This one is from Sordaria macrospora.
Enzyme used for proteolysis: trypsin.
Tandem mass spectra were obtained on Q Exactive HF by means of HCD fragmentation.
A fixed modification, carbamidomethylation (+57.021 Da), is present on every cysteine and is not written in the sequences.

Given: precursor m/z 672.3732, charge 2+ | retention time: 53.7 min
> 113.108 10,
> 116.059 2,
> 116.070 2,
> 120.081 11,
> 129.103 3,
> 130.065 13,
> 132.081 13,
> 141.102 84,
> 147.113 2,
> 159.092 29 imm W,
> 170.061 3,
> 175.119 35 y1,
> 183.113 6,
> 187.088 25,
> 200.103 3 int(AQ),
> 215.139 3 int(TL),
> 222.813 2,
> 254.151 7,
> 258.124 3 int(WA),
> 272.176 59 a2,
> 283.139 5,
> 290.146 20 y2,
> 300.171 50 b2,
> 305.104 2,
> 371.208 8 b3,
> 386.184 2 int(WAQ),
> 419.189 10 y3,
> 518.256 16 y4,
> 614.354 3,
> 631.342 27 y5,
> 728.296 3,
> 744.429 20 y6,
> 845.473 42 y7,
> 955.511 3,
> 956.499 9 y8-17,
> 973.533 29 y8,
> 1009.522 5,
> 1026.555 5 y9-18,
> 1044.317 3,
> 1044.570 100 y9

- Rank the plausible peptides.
  LWAQTLLVEDR 98%